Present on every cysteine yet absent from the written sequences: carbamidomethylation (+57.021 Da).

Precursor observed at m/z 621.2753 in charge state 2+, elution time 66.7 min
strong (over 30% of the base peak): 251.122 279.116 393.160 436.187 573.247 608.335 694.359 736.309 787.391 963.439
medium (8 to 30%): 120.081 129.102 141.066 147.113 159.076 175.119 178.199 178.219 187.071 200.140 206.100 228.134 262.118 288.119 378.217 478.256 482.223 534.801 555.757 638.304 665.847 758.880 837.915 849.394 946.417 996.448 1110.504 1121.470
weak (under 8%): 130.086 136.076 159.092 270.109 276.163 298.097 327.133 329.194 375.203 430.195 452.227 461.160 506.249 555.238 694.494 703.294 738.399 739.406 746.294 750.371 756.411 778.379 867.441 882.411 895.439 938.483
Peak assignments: 147.113 [y1]; 436.187 [y3]; 573.247 [y4]; 736.309 [y5]; 849.394 [y6]; 963.439 [y7]; 482.223 [y7++]; 1110.504 [y8]; 555.757 [y8++]; 279.116 [b2]; 393.160 [b3]; 506.249 [b4]; 129.102 [y1-H2O]; 130.086 [y1-NH3]; 555.238 [y4-H2O]; 946.417 [y7-NH3]; 251.122 [a2]; 200.140 [int. NI-CO]; 228.134 [int. NI]; 262.118 [int. FN]; 298.097 [int. HC]; 375.203 [int. FNI]; 461.160 [int. YHC]; 120.081 [imm(F)]; 136.076 [imm(Y)]
Putative peptide: MFNIYHCEK (confident, 99%)
Mods: only the fixed ones; Calculated monoisotopic mass: 1240.5369 Da; Error: -0.7 ppm; Matched intensity: 54%; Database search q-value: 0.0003; Measured neutral mass: 1240.536 Da; Peptide ends: one end was not made by the enzyme

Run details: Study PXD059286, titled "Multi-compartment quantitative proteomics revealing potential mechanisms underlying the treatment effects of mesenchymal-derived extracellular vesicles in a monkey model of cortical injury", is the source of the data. The sample was sourced from Macaca mulatta. Sample details: material: depleted plasma; health: cortical injury of primary motor cortex; time: 14 days after injury (before second infusion). Digestion: trypsin. Instrument and fragmentation method: Orbitrap Fusion Lumos, HCD.